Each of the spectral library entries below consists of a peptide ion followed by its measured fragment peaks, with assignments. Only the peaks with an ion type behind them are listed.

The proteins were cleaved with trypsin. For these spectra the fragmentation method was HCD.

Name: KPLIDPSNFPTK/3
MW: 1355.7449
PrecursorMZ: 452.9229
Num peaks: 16
147.113 100 y1
226.156 15 b2
230.152 15 y2-H2O
248.163 46 y2
321.230 12 b3-H2O
339.240 30 b3
345.214 83 y3
387.198 10 y7-NH3++
395.709 14 y7++
439.254 17 internal-PLID
492.283 25 y4
549.339 12 b5-H2O
567.353 85 b5
606.324 28 y5
693.359 30 y6
865.481 11 b8
Probability: 99%

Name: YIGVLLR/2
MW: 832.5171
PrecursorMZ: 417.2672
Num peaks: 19
129.102 8 internal-GV-CO
136.076 88 Imm-Y
157.097 1 internal-GV
158.093 3 y1-NH3
171.114 2 internal-IG
175.119 21 y1
199.181 5 internal-LL-CO
227.177 2 internal-LL
249.160 58 a2
270.182 6 internal-IGV
271.179 4 y2-NH3
277.157 3 b2
288.205 2 y2
334.176 3 b3
384.265 4 y3-NH3
401.289 6 y3
500.353 3 y4
557.378 100 y5
670.458 15 y6
Probability: 99%

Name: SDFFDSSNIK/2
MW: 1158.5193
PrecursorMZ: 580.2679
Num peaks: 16
129.103 45 y1-H2O
130.086 21 y1-NH3
147.113 35 y1
175.072 38 a2
203.067 58 b2
260.198 17 y2
332.124 8 b3-H2O
350.136 26 b3
374.239 9 y3
404.142 13 internal-DSSN
410.174 6 internal-DFF
461.272 10 y4
548.305 42 y5
663.333 100 y6
810.401 91 y7
957.468 30 y8
Probability: 99%

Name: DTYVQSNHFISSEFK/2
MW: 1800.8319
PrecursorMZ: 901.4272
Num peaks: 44
189.087 18 a2
199.072 13 b2-H2O
217.082 24 b2
228.136 7 internal-VQ
235.144 15 internal-YV-CO
263.140 6 internal-YV
276.172 8 y2-H2O
294.182 53 y2
362.135 100 b3-H2O
380.146 48 b3
405.215 7 y3-H2O
451.221 6 a4
479.217 20 b4
510.256 13 y4
597.291 38 y5
653.317 8 y11-H2O++
653.815 16 y11-NH3++
662.320 8 y11++
710.367 21 y6
711.857 12 y12++
712.358 15 y12++ M+1
793.381 12 y13++
857.443 29 y7
892.423 6 precursor-H2O++
892.925 11 precursor-NH3++
917.411 7 a8
945.402 16 b8
994.505 20 y8
1075.458 6 b9-NH3
1091.513 6 y9-NH3
1092.484 16 b9
1108.543 20 y9
1177.553 9 y10-H2O
1178.560 9 y10-NH3
1195.577 43 y10
1205.556 14 b10
1292.580 7 b11
1305.623 12 y11-H2O
1306.613 31 y11-NH3
1323.634 38 y11
1422.698 15 y12
1490.656 8 b13-H2O
1508.656 10 b13
1509.662 11 b13 M+1
Probability: 99%

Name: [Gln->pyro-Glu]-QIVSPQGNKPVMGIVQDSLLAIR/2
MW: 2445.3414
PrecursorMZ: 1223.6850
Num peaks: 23
175.120 18 y1
226.119 12 internal-PQ
283.141 5 internal-PQG
359.239 6 y3
397.183 12 internal-PQGN
525.280 21 internal-PQGNK
672.444 17 y6
693.365 7 b7
756.429 5 y14++
787.470 5 y7
820.480 5 y15++
906.014 11 y17++
915.533 9 y8
1014.596 13 y9
1018.570 22 y19++
1062.096 11 y20++
1184.693 14 y11
1215.168 11 precursor-NH3++
1315.747 13 y12
1511.867 100 y14
1639.987 7 y15
1811.035 6 y17
2036.136 5 y19
Probability: 99%

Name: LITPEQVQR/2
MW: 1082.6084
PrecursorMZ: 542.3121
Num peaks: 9
158.092 11 y1-NH3
175.120 11 y1
199.181 77 a2
227.176 49 b2
328.226 12 b3
378.704 60 y6++
659.341 13 y5
756.402 100 y6
857.452 87 y7
Probability: 98%